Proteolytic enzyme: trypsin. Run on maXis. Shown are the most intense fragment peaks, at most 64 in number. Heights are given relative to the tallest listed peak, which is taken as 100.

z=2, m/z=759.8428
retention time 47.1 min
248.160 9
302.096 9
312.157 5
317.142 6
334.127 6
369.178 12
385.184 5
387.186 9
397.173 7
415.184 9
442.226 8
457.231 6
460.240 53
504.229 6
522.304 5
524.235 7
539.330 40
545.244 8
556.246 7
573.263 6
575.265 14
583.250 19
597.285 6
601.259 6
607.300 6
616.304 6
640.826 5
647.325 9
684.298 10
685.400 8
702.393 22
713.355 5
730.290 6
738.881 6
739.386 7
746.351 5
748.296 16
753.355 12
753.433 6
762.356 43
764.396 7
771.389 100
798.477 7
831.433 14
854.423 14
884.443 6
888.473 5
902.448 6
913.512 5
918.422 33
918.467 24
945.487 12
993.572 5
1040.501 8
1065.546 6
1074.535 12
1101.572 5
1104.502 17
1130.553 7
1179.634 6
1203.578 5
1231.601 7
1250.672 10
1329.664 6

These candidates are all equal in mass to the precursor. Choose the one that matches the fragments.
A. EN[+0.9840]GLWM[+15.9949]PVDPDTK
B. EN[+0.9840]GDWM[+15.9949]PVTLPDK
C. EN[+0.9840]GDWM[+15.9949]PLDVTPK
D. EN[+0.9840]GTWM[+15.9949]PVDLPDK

Answer: A

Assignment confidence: 95%
Ions assigned: 248.160 is y2, 302.096 is b3, 312.157 is int(PVD), 387.186 is a4, 397.173 is b4-H2O, 415.184 is b4, 442.226 is y4-H2O, 460.240 is y4, 504.229 is int(GLWM[+15.9949]), 524.235 is int(PVDPD), 573.263 is a5, 575.265 is y5, 583.250 is b5-H2O, 601.259 is b5, 684.298 is b6-CH4SO, 730.290 is b6-H2O, 748.296 is b6, 771.389 is y7, 854.423 is y8-CH4SO, 918.422 is y8, 1040.501 is y9-CH4SO, 1104.502 is y9